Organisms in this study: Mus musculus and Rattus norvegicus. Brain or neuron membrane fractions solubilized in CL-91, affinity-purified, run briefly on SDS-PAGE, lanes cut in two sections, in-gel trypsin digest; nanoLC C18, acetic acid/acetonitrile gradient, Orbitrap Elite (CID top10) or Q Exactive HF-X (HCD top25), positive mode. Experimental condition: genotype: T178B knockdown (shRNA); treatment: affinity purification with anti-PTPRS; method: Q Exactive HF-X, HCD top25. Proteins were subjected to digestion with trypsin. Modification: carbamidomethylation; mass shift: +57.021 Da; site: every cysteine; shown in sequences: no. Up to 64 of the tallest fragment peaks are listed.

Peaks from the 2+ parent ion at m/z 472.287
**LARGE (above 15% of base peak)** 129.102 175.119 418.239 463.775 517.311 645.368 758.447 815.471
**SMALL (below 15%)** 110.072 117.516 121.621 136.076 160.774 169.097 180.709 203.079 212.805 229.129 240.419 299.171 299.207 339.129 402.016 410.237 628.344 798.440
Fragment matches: 169.097 is b2-NH3, 175.119 is y1, 229.129 is y2-NH3, 299.171 is internal-GLQ, 299.207 is b3, 410.237 is b4-NH3, 418.239 is y4, 463.775 is precursor-NH3(2+), 517.311 is y5, 628.344 is y6-NH3, 645.368 is y6, 758.447 is y7, 798.440 is y8-NH3, 815.471 is y8
ID: KGLQVTAAR
How sure: confident, 99%
Monoisotopic mass: 942.5611 Da
Cleavages seen: 6 of 8
Neutral mass: 942.559 Da
Residues the ladder does not order: T6-A8